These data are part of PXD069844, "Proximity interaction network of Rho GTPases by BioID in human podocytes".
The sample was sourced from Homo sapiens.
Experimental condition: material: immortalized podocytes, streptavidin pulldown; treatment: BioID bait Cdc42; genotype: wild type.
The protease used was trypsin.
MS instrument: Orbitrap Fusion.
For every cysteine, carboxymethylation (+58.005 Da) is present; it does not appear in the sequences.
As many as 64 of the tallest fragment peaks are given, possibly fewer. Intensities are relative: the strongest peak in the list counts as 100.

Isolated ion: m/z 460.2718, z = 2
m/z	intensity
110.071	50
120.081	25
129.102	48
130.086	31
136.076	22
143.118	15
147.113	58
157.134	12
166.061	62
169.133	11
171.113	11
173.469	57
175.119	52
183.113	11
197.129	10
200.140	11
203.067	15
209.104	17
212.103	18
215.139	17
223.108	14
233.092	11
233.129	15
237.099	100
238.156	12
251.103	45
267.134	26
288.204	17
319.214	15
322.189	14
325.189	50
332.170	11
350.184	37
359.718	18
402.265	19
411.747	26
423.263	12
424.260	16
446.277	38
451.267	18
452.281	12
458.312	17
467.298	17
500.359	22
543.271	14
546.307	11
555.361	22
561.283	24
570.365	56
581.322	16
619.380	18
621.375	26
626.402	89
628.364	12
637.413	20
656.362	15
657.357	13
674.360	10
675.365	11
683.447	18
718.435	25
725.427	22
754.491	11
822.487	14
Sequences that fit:
1) [+27.9949]-HAIPNLVK [90%]
Modified residues: formylation on the N-terminus; Monoisotopic mass: 918.5287 Da; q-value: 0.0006; Observed mass: 918.529 Da
Peak identities: b2 (237.099), b1 (166.061), y1 (147.113), y5 (570.365), imm H (110.071), int(IPN) (325.189), y1-H2O (129.102), b3 (350.184), y1-NH3 (130.086), b5 (561.283), precursor-H2O++ (451.267), y6 (683.447), a2 (209.104), int(PNLV) (424.260), b6-H2O (656.362), a3 (322.189), b5-H2O (543.271), y7 (754.491), b3-H2O (332.170), b6 (674.360)